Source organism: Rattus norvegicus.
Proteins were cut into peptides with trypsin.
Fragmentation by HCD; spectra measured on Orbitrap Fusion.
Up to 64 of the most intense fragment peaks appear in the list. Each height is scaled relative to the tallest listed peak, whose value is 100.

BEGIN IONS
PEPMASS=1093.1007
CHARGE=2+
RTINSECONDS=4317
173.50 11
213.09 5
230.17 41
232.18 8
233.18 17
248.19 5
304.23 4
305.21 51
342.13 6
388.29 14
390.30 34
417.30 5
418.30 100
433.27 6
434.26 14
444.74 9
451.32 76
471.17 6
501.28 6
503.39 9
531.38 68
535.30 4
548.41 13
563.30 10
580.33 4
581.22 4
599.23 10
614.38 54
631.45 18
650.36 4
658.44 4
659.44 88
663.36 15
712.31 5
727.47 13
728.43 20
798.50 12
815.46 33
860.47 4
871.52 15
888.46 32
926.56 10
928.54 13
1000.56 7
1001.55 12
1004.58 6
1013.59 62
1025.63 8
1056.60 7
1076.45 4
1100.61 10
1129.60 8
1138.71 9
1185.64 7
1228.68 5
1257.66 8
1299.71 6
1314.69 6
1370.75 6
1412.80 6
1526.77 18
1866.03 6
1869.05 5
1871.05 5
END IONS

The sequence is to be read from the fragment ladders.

Charge 2+ and m/z 1093.1007 put the neutral mass of the precursor at 2184.187 Da.

y series, C-terminal end first, starting from the mass of water plus a proton (19.018):
y1 451.32: +432.30 = K(+304.21)
y2 614.38: +163.06 = Y
y3 728.43: +114.05 = N
y4 815.46: +87.03 = S
y5 928.54: +113.08 = L/I
y6 1056.60: +128.06 = Q
y7 1185.64: +129.04 = E
y8 1314.69: +129.05 = E
y10 1526.77: +212.08 = a gap (could be D + P, in either order)
Last y ion to whole peptide (MH+): 658.42 = an unresolved gap

b ladder from the N-terminus, baseline proton = 1.007:
b1 418.30: +417.29 = L/I with the terminal +304.21
b2 531.38: +113.08 = L/I
b3 659.44: +128.06 = Q
b5 871.52: +212.08 = a gap (could be D + P, in either order)
b6 1000.56: +129.04 = E
b7 1129.60: +129.04 = E
b8 1257.66: +128.06 = Q
b9 1370.75: +113.09 = L/I

What the steps support is (+304.21)-LLQ[212.08 Da]EEQLSNYK(+304.21); they leave the rest open. I and L are not distinguished.

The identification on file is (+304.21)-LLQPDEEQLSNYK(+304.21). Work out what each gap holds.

- PD: calculated 212.080, observed 212.08
Peptide mass: 2184.192 Da (calculated).

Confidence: firm
Ion assignments: {"451.32": "y1", "614.38": "y2", "728.43": "y3", "815.46": "y4", "928.54": "y5", "1056.60": "y6", "1185.64": "y7", "1314.69": "y8", "1526.77": "y10", "418.30": "b1", "531.38": "b2", "659.44": "b3", "871.52": "b5", "1000.56": "b6", "1129.60": "b7", "1257.66": "b8", "1370.75": "b9", "390.30": "a1", "503.39": "a2", "631.45": "a3", "213.09": "internal PD", "342.13": "internal PDE", "471.17": "internal PDEE", "599.23": "internal PDEEQ", "712.31": "internal PDEEQL", "305.21": "whole tag"}